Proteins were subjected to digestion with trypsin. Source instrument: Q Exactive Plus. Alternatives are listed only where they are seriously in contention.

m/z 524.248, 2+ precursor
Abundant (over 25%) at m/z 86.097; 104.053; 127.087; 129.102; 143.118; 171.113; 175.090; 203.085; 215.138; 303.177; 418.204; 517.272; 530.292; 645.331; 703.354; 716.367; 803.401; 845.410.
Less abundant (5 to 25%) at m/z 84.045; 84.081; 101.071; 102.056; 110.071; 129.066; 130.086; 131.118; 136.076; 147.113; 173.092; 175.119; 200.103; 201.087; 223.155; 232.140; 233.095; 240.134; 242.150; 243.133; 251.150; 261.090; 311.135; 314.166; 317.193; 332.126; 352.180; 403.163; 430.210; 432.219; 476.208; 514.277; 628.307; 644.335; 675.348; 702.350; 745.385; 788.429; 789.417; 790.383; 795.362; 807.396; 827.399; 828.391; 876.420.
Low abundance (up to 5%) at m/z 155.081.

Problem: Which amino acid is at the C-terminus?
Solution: R = arginine.

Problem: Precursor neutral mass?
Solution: It comes to 1046.481 Da, via (m/z − 1.00728) × 2.

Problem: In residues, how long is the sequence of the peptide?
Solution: 10 residues long.

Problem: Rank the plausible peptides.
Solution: AMEAQVDAGR
Estimated confidence: secure, 99%
Could also be: none close

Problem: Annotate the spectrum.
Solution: 175.119: y1, 232.140: y2, 303.177: y3, 418.204: y4, 517.272: y5, 645.331: y6, 716.367: y7, 845.410: y8, 203.085: b2, 332.126: b3, 403.163: b4, 628.307: y6-NH3, 314.166: y6-H2O++, 827.399: y8-H2O, 828.391: y8-NH3, 175.090: a2, 129.066: internal AG, 173.092: internal EA-CO, 200.103: internal AQ, 201.087: internal EA, 233.095: internal ME-CO, 261.090: internal ME, 84.045: immonium E-H2O, 101.071: immonium Q, 102.056: immonium E, 104.053: immonium M

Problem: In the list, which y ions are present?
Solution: y1, y2, y3, y4, y5, y6, y7 and y8.

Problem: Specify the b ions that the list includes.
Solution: b2, b3 and b4.

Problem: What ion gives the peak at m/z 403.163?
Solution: m/z: 403.163 | Ion: b4 | Description: the first 4 residues (AMEA), charge 1+

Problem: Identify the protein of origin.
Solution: NADP-dependent oxidoreductase domain-containing protein (NEZAVI_LOCUS1987, A0A9P0E6M7), residues 477 to 486 (other genes whose proteins hold it: 1).